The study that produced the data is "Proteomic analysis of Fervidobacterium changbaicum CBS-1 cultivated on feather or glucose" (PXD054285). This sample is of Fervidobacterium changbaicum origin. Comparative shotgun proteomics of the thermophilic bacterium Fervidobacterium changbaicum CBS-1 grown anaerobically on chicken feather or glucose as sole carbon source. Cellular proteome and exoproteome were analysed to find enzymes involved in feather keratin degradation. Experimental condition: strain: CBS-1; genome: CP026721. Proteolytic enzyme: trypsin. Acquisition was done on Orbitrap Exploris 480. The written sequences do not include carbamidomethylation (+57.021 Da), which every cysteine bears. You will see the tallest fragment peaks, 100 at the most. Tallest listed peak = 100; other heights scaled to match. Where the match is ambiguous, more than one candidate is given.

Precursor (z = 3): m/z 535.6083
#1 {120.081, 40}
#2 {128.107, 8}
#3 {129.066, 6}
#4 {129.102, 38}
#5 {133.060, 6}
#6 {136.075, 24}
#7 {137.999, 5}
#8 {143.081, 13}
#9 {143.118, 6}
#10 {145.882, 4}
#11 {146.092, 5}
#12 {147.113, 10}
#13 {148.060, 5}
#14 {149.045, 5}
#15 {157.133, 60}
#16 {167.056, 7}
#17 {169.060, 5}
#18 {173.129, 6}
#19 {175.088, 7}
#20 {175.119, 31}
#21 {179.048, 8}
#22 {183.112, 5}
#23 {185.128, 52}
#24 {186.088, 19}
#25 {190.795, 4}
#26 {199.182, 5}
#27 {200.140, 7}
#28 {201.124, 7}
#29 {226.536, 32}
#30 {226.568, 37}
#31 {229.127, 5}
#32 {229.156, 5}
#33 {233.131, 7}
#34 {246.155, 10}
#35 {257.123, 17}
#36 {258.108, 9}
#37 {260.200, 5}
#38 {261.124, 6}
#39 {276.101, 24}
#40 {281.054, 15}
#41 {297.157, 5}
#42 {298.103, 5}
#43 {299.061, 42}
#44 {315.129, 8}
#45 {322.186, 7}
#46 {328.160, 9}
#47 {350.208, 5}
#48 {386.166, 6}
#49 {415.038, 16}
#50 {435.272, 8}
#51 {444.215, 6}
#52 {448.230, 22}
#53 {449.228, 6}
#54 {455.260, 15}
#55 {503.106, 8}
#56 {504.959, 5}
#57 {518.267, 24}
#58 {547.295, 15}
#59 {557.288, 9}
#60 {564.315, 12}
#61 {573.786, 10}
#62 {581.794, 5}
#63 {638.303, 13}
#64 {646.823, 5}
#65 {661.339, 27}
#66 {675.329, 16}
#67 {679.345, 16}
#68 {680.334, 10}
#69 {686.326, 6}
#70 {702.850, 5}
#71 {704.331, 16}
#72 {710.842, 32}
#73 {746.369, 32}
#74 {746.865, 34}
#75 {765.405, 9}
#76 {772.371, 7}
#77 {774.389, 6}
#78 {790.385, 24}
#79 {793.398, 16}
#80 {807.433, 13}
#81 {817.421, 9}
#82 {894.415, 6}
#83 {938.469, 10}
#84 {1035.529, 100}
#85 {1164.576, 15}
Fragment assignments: 175.12 y1 +R, 322.19 y2 +F, 435.27 y3 +I, 564.32 y4 +E, 679.35 y5 +D, 807.43 y6 +K, 938.47 y7 +M, 1035.53 y8 +P, 518.27 y8(2+), 1164.58 y9 +E, 646.82 y10(2+) +Q, 675.33 y11(2+) +G, 710.84 y12(2+) +A, 746.37 y13(2+) +A, 185.13 b2 +IA, 547.30 y4-NH3, 661.34 y5-H2O, 573.79 y9-H2O(2+), 638.30 y10-NH3(2+), 157.13 a2, 129.07 AG internal, 143.08 AA internal, 186.09 GQ internal, 257.12 AGQ internal, 258.11 QE internal, 315.13 GQE internal, 328.16 AAGQ internal, 386.17 AGQE internal, 120.08 imm. F, 746.87 y13(2+)+i
Candidate: IAAGQEPMKDEIFR - high
Elemental formula: C70H113N19O22S
Bonds covered: 13 of 13
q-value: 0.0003
Source protein: Alanine--glyoxylate aminotransferase family protein (CBS1_01050, A0ABX5QQ07)
Location: 318-331
Protein's organism: Fervidobacterium changbaicum
Specificity: one end was not made by the enzyme